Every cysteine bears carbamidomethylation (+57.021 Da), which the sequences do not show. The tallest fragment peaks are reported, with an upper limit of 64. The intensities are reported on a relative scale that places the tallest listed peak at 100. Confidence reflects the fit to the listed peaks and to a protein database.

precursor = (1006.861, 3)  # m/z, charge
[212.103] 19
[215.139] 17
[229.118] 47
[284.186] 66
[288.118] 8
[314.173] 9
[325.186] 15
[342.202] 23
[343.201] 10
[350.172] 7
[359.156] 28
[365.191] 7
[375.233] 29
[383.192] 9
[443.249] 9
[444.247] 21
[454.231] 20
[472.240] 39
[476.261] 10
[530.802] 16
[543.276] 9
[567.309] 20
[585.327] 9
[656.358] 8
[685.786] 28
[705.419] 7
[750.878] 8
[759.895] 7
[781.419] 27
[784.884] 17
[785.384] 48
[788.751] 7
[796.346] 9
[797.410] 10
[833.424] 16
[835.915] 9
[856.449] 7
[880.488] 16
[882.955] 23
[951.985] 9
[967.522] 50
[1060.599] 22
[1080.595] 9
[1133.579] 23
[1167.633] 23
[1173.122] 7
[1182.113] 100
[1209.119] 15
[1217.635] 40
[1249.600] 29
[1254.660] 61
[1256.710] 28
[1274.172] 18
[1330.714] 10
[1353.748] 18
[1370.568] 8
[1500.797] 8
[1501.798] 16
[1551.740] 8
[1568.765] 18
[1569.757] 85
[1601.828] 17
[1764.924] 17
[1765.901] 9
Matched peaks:
* 212.103 = b3-H2O
* 229.118 = internal DL
* 288.118 = internal SAE
* 314.173 = internal AEL
* 350.172 = internal SVY
* 359.156 = b4
* 365.191 = internal HVQ
* 375.233 = y3
* 444.247 = a5
* 454.231 = b5-H2O
* 472.240 = b5
* 567.309 = b6-H2O
* 585.327 = b6
* 656.358 = b7
* 750.878 = b14-H2O++
* 759.895 = b14++
* 781.419 = y6
* 833.424 = b15++
* 880.488 = y7
* 882.955 = b16++
* 967.522 = y8
* 1080.595 = y9
* 1133.579 = y19++
* 1167.633 = y10
* 1173.122 = y20-H2O++
* 1182.113 = y20++
* 1209.119 = y21-NH3++
* 1217.635 = y21++
* 1254.660 = b12
* 1274.172 = y22++
* 1330.714 = y23++
* 1353.748 = y12
* 1500.797 = y13
* 1601.828 = y14
* 1764.924 = b16
Match: ASAELLAPHVQHYTFVSSISVYKDLSR
Certainty: 99%
PTMs: none
Elemental formula: C137H212N36O41
Explained intensity: 58%
Bond coverage: 16 of 26
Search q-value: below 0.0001
Neutral mass: 3017.561 Da
Order not shown by the fragments: A1-E4, H9-H12, Y22-D24, L25-R27

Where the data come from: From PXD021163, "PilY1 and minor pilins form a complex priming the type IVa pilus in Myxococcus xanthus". The sample was sourced from Myxococcus xanthus DK 1622. Experimental condition: strain: DK1622 derivative. Proteins were subjected to digestion with trypsin. Data were collected on Q Exactive.